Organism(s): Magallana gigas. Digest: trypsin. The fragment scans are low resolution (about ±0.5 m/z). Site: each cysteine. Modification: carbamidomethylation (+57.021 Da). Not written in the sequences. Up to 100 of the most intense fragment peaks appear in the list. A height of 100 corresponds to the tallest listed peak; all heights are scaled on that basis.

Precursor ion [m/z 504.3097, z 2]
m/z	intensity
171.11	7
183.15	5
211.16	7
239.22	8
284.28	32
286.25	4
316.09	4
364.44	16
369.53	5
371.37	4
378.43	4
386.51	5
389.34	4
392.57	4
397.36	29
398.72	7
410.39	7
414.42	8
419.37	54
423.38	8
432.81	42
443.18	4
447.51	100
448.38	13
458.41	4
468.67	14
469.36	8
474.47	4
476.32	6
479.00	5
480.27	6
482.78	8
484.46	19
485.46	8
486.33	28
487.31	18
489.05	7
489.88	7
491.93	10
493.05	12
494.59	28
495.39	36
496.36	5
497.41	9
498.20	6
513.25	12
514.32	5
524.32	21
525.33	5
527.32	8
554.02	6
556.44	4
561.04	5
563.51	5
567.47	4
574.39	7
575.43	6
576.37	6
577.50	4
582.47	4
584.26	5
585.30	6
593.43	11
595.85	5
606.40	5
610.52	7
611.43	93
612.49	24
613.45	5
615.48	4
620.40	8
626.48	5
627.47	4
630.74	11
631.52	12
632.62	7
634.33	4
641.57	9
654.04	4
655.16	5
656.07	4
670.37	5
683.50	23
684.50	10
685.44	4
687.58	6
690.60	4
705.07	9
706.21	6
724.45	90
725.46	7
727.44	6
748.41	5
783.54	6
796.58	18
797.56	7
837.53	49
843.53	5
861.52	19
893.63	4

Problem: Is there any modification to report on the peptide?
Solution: No, there is none to report.

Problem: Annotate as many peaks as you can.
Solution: 423.38 y3, 524.32 y4, 611.43 y5, 724.45 y6, 837.53 y7, 419.37 y7(2+), 171.11 b2, 284.28 b3, 397.36 b4, 484.46 b5, 748.41 b7, 861.52 b8, 567.47 b6-H2O, 843.53 b8-H2O, 495.39 p-H2O(2+), 485.46 b5 M+1, 525.33 y4 M+1, 612.49 y5 M+1, 725.46 y6 M+1

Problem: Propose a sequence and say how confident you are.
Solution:
1) GLILSTYIK (0.99)